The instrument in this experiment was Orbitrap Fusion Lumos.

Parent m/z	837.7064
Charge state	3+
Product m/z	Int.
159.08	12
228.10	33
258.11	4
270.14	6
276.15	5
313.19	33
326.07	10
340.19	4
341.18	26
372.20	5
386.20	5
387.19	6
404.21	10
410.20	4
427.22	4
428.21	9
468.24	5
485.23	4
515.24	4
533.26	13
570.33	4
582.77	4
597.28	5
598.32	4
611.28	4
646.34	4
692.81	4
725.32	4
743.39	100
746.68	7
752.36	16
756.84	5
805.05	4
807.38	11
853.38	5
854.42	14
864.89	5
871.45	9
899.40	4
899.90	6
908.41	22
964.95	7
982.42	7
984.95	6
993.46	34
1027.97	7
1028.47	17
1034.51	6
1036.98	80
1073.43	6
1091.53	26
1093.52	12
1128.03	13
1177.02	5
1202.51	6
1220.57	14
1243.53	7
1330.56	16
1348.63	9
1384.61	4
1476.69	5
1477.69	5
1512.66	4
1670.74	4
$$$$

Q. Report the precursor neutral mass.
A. 2510.097 Da, obtained as 3 × (m/z − 1.00728).

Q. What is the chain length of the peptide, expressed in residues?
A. Residue count: 22.

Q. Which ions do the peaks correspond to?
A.
y2 +EK 276.15
y3 +Q 404.21
y4 +E 533.26
y5 +L 646.34
y6 +P 743.39
y6 2+ 372.20
y7 +Q 871.45
y8 +Y 1034.51
y9 +G 1091.53
y10 +E 1220.57
y11 +Q 1348.63
y12 +Q 1476.69
y13 2+ +H 807.38
y14 2+ +D 864.89
y15 2+ +S 908.41
y16 2+ +I 964.95
y17 2+ +G 993.46
y18 2+ +S 1036.98
y19 2+ +I 1093.52
y20 2+ +S(+79.97) 1177.02
b2 +SA 159.08
b3 +S(+79.97) 326.07
y3-H2O 386.20
y3-NH3 387.19
y4-H2O 515.24
y7-NH3 854.42
y7-H2O 2+ 427.22
y15-H2O 2+ 899.40
y15-NH3 2+ 899.90
y17-NH3 2+ 984.95
y18-H2O 2+ 1027.97
y18-NH3 2+ 1028.47
y20-H3PO4 2+ 1128.03
b3-H3PO4 228.10
b4-H3PO4 341.18
b5-H3PO4 428.21
b6-H3PO4 485.23
b7-H3PO4 598.32
b12-H3PO4 2+ 597.28
b16-H3PO4 1670.74
prec-H3PO4 3+ 805.05
internal-QE 258.11
internal-PLE 340.19
internal-QPLE 468.24
y12 M+1 1477.69

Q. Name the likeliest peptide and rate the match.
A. SAS(+79.97)ISGISDHQQEGYQPLEQEK (high, 98%)